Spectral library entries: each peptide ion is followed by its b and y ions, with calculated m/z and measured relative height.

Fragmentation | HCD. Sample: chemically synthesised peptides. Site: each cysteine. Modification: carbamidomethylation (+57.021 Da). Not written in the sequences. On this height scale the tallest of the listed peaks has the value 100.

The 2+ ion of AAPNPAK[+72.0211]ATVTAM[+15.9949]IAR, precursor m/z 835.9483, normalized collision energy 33
```text
143.081 (2) <b2>
175.119 (21) <y1>
240.134 (7) <b3>
246.156 (5) <y2>
354.177 (7) <b4>
359.240 (5) <y3>
397.214 (4) <b8++>
451.230 (4) <b5>
506.276 (4) <y4>
522.267 (6) <b6>
575.318 (4) <y10++>
577.313 (9) <y5>
610.837 (2) <y11++>
659.363 (79) <y12++>
678.360 (34) <y6>
716.385 (5) <y13++>
722.383 (7) <b7>
764.911 (26) <y14++>
777.429 (25) <y7>
793.420 (8) <b8>
800.430 (2) <y15++>
878.476 (60) <y8>
949.514 (100) <y9>
1149.630 (47) <y10>
1220.667 (18) <y11>
1317.719 (79) <y12>
1431.762 (9) <y13>
1528.815 (3) <y14>
```

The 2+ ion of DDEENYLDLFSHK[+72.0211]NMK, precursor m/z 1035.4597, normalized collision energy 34
```text
147.113 (29) <y1>
231.061 (73) <b2>
278.153 (28) <y2>
360.104 (69) <b3>
392.196 (23) <y3>
489.146 (43) <b4>
592.312 (63) <y4>
596.295 (6) <y9++>
603.189 (28) <b5>
652.837 (5) <y10++>
729.371 (52) <y5>
734.369 (6) <y11++>
766.253 (48) <b6>
816.403 (75) <y6>
855.911 (4) <y13++>
963.472 (82) <y7>
994.364 (5) <b8>
1076.556 (79) <y8>
1107.448 (5) <b9>
1191.583 (100) <y9>
1304.667 (77) <y10>
1467.730 (34) <y11>
1581.773 (20) <y12>
```

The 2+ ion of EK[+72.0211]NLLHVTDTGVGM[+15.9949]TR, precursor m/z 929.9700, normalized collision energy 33
```text
175.119 (24) <y1>
276.167 (10) <y2>
330.166 (51) <b2>
444.209 (100) <b3>
480.223 (12) <y4>
557.293 (72) <b4>
595.285 (29) <y11++>
636.313 (11) <y6>
651.827 (7) <y12++>
670.377 (23) <b5>
708.369 (3) <y13++>
737.361 (48) <y7>
765.391 (8) <y14++>
807.436 (59) <b6>
852.388 (15) <y8>
865.449 (5) <y15++>
906.504 (31) <b7>
953.436 (82) <y9>
1007.552 (5) <b8>
1052.504 (71) <y10>
1122.579 (17) <b9>
1189.563 (100) <y11>
1223.627 (4) <b10>
1302.647 (34) <y12>
1379.717 (9) <b12>
1529.774 (4) <y14>
```